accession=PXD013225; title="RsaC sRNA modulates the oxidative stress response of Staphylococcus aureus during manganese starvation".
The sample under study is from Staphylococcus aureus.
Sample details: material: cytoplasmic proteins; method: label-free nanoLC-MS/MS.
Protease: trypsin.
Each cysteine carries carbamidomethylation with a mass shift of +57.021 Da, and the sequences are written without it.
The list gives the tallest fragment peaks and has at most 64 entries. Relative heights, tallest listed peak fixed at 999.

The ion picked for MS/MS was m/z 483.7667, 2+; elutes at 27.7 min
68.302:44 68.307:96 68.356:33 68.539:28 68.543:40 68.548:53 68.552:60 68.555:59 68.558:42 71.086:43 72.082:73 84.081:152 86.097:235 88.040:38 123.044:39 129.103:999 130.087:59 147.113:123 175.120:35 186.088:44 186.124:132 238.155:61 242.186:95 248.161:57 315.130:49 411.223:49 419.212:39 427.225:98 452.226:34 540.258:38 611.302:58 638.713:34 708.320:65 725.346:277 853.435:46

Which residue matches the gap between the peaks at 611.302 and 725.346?
gap=114.044; residue=asparagine (N); residue mass=114.043

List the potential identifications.
LKNAEYTK
ID confidence: confident

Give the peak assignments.
147.11 → y1
248.16 → y2
411.22 → y3
540.26 → y4
611.30 → y5
725.35 → y6
853.44 → y7
427.23 → y7^2
242.19 → b2
129.10 → y1-18
130.09 → y1-17
708.32 → y6-17
315.13 → NAE internal
84.08 → Imm-K-17
86.10 → Imm-L/I

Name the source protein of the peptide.
Phosphoenolpyruvate carboxykinase (ATP) (pckA, P0C1S4), residues 458 to 465; it is shared, with other genes numbering 2.

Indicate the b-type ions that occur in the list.
b2.

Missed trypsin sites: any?
Count: 1. Location: after K2.